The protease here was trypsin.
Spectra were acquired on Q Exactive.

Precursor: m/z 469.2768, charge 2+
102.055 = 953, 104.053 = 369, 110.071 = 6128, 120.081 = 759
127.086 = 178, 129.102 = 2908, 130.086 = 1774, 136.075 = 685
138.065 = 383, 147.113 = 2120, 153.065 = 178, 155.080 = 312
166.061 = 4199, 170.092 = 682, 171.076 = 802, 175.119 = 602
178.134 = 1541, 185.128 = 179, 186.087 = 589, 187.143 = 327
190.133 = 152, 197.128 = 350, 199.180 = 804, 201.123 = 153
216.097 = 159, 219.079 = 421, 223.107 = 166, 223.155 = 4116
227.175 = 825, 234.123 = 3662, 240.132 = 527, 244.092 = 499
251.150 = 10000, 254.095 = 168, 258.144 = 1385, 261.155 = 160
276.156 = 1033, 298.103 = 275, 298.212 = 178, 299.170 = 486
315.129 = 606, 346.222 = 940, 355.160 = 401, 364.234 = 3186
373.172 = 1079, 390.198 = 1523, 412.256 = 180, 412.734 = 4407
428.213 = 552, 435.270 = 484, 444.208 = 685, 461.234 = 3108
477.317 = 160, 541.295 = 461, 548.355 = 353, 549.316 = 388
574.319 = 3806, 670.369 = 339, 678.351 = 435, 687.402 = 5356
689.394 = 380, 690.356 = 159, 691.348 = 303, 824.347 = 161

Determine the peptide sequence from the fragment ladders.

Precursor record: m/z 469.2768 | charge 2+ | neutral mass 936.539 Da.

From a start of water plus a proton (19.018), the y ions read from the C-terminal end:
y1 147.113: +128.095 = K
y2 276.156: +129.043 = E
y3 390.198: +114.042 = N
y4 461.234: +71.036 = A
y5 574.319: +113.085 = L/I
y6 687.402: +113.083 = L/I
Subtracting the last y ion from MH+: 250.14 = perhaps H + L/I (order unknown)

b series (read from the N-terminus; start 1.007, a proton):
b2 251.150: +250.143 = perhaps H + L/I (order unknown)
b3 364.234: +113.084 = L/I
b4 477.317: +113.083 = L/I
b5 548.355: +71.038 = A
MH+ minus water minus the last b ion: 371.18 = a gap, left open

Putting the steps together: {250.143}LLANEK. This is not a full sequence. L is written for L/I.

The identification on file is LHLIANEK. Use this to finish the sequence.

250.143 = LH (calculated 250.143)
Peptide mass: 936.539 Da (calculated).

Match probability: 0.99
Peak annotations: b2 251.150; Imm-H 110.071; y6 687.402; y7++ 412.734; a2 223.155; y5 574.319; b3 364.234; y4 461.234; y1-H2O 129.102; y1 147.113; y1-NH3 130.086; y3 390.198; y2-H2O 258.144; y3-NH3 373.172; y2 276.156; Imm-E 102.055; b3-H2O 346.222; int LI 227.175; int LI-CO 199.180; y4-NH3 444.208; int ANE 315.129; int AN 186.087; int IANE 428.213; int NE 244.092; int IAN 299.170; int HLIA 435.270; b5 548.355; y6-NH3 670.369; int LIAN 412.256; int IA 185.128; int LIA 298.212; b4 477.317; int NE-CO 216.097